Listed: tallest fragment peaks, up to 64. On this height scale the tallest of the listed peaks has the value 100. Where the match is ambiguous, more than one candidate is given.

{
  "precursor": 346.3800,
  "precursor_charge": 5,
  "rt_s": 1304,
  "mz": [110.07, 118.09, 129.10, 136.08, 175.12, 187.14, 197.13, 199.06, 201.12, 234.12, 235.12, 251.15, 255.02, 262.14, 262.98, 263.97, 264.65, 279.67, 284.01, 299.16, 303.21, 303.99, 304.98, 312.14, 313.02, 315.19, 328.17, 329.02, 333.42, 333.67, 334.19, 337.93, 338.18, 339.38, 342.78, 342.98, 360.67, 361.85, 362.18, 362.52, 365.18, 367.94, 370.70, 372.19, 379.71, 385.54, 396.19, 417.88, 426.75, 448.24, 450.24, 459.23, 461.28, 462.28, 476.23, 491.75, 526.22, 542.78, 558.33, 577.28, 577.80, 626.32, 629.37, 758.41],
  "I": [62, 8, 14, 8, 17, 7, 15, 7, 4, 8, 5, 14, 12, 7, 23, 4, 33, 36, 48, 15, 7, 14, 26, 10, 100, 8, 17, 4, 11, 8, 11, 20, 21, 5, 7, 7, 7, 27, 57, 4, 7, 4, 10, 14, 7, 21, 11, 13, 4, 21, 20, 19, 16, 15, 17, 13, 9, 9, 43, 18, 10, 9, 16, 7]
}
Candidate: ELHPPATSHEAPGTKR
Confidence: 99%
Close rivals: none
PTMs: none; Chemical formula: C74H118N24O24; Monoisotopic mass: 1726.8751 Da; Mass error: -6.6 ppm; Cleavages seen: 12 of 15; Protein match: Leucine-rich repeat-containing protein 41 (LRRC41, Q15345); Residues: 341-356; Organism: Homo sapiens; Neutral mass: 1726.864 Da
Fragment assignments: 110.07 imm. H, 175.12 y1, 235.12 int(HP), 251.15 int(LH), 279.67 y5^2, 299.16 y8^3, 303.21 y2, 315.19 y6^2, 328.17 y9^3, 342.78 precursor-18^5, 342.98 precursor-17^5, 361.85 y10^3, 362.18 b3-18, 370.70 y7-18^2, 379.71 y7^2, 385.54 y11^3, 417.88 y12^3, 448.24 y8^2, 450.24 y13^3, 459.23 b4-18, 461.28 y4, 491.75 y9^2, 558.33 y5, 577.80 y11^2, 626.32 y12^2, 629.37 y6, 758.41 y7

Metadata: Species: Homo sapiens. Cleavage enzyme: trypsin. For these spectra the fragmentation method was HCD.